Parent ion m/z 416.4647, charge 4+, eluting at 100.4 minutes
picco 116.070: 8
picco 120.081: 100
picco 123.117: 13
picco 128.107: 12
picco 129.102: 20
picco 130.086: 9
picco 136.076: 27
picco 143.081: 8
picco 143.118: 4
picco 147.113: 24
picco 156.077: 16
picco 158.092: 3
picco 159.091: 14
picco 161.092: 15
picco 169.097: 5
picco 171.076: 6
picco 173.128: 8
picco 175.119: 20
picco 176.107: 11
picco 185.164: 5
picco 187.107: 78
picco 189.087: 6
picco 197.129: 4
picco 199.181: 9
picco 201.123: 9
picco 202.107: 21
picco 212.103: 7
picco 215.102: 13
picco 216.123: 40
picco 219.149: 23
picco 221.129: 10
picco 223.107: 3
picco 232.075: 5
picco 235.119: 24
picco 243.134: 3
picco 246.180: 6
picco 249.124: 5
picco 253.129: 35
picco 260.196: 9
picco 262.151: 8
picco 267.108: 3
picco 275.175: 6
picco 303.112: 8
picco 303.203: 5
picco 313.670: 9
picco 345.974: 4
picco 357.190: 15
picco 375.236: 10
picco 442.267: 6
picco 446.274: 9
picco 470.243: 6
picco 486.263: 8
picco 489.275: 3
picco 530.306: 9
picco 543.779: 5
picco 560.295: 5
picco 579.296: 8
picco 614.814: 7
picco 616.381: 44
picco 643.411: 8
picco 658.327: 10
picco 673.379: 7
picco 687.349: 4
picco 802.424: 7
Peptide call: VFTSAAFHELGLHPH (very high, 99%)
Mods: none
Molecular formula: C78H111N21O20
Calculated mass: 1661.8314 Da
Error: -1.0 ppm
Bonds covered: 10 of 14
Source protein: ATP-dependent DNA helicase DDX31 (DDX31, Q9H8H2)
Protein positions: 226-240
Order not shown by the fragments: V1-T3, G11-H13
Identified fragments: 120.081 = imm(F), 253.129 = y2, 235.119 = y2-H2O, 219.149 = a2, 156.077 = y1, 658.327 = y12^2, 579.296 = y10^2, 673.379 = y6, 614.814 = y11^2, 802.424 = y7, 470.243 = y8^2, 543.779 = y9^2, 560.295 = y5

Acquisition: Sample species: Homo sapiens. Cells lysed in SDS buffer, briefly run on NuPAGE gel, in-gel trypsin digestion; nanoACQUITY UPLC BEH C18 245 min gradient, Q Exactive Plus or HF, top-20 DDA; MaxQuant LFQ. Experimental condition: material: cultured cells; medium: RPMI 1640 with 10% fetal calf serum. Fragmentation mode: HCD.